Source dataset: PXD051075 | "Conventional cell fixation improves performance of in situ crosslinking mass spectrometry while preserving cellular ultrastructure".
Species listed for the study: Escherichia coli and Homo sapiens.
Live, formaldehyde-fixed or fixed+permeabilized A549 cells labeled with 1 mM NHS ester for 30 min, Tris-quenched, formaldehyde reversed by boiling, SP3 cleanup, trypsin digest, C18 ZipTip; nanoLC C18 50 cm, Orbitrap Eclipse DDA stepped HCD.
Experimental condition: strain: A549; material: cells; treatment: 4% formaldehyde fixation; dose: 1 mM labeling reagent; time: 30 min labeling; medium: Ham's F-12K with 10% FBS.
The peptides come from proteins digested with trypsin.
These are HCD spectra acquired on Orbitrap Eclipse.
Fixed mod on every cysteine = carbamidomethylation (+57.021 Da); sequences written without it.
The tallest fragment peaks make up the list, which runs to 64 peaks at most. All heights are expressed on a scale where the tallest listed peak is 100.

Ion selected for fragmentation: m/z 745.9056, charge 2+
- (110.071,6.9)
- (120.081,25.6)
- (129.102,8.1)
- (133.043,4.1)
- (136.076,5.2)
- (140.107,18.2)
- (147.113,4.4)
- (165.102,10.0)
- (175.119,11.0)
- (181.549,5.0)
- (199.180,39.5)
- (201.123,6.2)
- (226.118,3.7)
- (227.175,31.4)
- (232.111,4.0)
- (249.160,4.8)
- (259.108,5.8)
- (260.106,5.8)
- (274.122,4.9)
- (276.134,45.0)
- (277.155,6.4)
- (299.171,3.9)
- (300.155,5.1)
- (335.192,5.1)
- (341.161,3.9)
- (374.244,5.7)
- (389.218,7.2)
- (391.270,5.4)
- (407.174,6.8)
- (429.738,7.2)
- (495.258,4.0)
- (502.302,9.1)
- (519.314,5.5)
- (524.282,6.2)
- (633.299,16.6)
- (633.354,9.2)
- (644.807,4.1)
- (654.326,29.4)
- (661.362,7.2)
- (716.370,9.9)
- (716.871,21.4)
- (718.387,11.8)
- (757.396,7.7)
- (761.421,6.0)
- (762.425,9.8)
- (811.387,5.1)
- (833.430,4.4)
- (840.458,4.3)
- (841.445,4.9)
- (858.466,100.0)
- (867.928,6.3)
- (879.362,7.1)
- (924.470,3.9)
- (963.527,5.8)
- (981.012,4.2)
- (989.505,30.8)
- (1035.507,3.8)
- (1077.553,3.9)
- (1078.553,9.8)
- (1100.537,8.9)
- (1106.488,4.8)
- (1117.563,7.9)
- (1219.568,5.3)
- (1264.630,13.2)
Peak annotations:
147.113: y1
335.192: y3
519.314: y4
761.421: y6
429.738: y7^2
989.505: y8
495.258: y8^2
1117.563: y9
1264.630: y10
227.175: b2
374.244: b3
502.302: b4
129.102: y1-H2O
841.445: y7-NH3
1100.537: y9-NH3
199.180: a2
226.118: int PQ
232.111: int QM-CO
260.106: int QM
276.134: int FQ
299.171: int NK[Propionyl]
389.218: int IFQ
407.174: int FQM
524.282: int PQNK[Propionyl]
120.081: Imm-F
Match: LIFQMPQNK[Propionyl]STK
How sure: 90%
Formula: C67H111N17O19S
Theoretical neutral mass: 1489.7963 Da
Intensity explained: 43%
Observed mass: 1489.797 Da
Residues whose order the peaks leave open: Q7-N8, S10-T11